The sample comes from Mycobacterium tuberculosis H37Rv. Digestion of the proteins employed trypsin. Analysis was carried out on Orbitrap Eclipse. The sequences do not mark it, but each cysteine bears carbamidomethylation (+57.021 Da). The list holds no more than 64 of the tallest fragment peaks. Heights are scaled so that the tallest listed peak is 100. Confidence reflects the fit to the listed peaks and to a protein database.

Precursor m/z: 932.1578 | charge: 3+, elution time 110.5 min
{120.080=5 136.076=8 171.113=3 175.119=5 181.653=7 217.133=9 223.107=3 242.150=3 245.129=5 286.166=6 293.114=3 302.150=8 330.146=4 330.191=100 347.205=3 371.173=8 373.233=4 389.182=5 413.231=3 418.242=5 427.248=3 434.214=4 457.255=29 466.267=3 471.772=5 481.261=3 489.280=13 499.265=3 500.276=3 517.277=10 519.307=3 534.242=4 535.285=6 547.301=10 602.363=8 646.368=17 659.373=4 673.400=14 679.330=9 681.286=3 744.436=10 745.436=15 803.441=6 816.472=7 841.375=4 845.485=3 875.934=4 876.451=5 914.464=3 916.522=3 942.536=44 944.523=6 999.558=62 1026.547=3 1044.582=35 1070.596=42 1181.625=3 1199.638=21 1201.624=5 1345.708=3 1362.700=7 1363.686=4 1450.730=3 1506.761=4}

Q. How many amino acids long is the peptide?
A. Its length is 29 residues.

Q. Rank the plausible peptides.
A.
#1 GAPHALVVADLPFGSYEAGPTAALAAATR	secure, 99%

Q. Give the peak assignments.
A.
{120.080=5[Imm-F] 136.076=8[Imm-Y] 171.113=3[internal VA] 175.119=5[y1+] 181.653=7[unassigned] 217.133=9[internal PF-CO] 223.107=3[unassigned] 242.150=3[unassigned] 245.129=5[internal PF] 286.166=6[unassigned] 293.114=3[internal YE] 302.150=8[internal PFG] 330.146=4[unassigned] 330.191=100[unassigned] 347.205=3[y3+] 371.173=8[unassigned] 373.233=4[unassigned] 389.182=5[internal PFGS] 413.231=3[unassigned] 418.242=5[y4+] 427.248=3[unassigned] 434.214=4[b5+] 457.255=29[unassigned] 466.267=3[unassigned] 471.772=5[y10++] 481.261=3[unassigned] 489.280=13[y5+] 499.265=3[unassigned] 500.276=3[unassigned] 517.277=10[unassigned] 519.307=3[a6+] 534.242=4[unassigned] 535.285=6[unassigned] 547.301=10[b6+] 602.363=8[y6+] 646.368=17[b7+] 659.373=4[unassigned] 673.400=14[y7+] 679.330=9[unassigned] 681.286=3[internal PFGSYE] 744.436=10[y8+] 745.436=15[b8+] 803.441=6[unassigned] 816.472=7[b9+] 841.375=4[unassigned] 845.485=3[y9+] 875.934=4[y18++] 876.451=5[unassigned] 914.464=3[unassigned] 916.522=3[unassigned] 942.536=44[y10+] 944.523=6[unassigned] 999.558=62[y11+] 1026.547=3[unassigned] 1044.582=35[b11+] 1070.596=42[y12+] 1181.625=3[y13-H2O+] 1199.638=21[y13+] 1201.624=5[unassigned] 1345.708=3[unassigned] 1362.700=7[y14+] 1363.686=4[unassigned] 1450.730=3[unassigned] 1506.761=4[y16+]}

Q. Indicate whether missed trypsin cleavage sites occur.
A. It has none.